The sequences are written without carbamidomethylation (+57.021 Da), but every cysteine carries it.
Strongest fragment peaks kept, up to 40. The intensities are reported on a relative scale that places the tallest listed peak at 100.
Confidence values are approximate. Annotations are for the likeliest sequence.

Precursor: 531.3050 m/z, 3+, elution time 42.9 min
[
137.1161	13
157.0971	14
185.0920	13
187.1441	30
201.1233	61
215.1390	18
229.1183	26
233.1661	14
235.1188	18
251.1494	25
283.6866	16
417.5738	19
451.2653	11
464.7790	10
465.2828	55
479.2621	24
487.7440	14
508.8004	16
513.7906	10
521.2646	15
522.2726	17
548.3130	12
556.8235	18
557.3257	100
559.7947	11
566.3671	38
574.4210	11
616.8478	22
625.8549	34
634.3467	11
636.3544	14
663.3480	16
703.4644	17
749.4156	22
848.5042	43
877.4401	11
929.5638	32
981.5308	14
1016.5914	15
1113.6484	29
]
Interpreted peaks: 574.4210 (y4), 703.4644 (y5), 929.5638 (y7), 465.2828 (y7++), 1016.5914 (y8), 508.8004 (y8++), 1113.6484 (y9), 557.3257 (y9++), 625.8549 (y10++), 417.5738 (y10+++), 229.1183 (b2), 479.2621 (b4), 663.3480 (b6), 616.8478 (y10-H2O++), 201.1233 (a2), 451.2653 (a4), 157.0971 (internal-PS-CO), 185.0920 (internal-PS), 235.1188 (internal-HP), 251.1494 (internal-LH)
Proposed peptide: DLLHPSPEEEK[+4.0251]R[+6.0201]K[+4.0251]
Certainty: 99%
Modified residues: a SILAC label on K11, a heavy SILAC label on R12 and a SILAC label on K13
Precursor mass error: +1.2 ppm
Bond coverage: 7 of 12
Source protein: Small ribosomal subunit protein eS27 (RPS27, P42677)
Precursor neutral mass: 1590.893 Da
Order not shown by the fragments: D1-L2, P7-E8, E10-K13

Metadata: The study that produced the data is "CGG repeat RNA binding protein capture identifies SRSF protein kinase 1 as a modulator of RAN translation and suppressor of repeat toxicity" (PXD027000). This one is from Homo sapiens. Conditions of this sample: strain: HEK293T; material: cells; extract: FLAG pull-down of PP7-tagged RNA. The digestion used trypsin. Mass spectrometer: Orbitrap Fusion. Fragmentation method: HCD.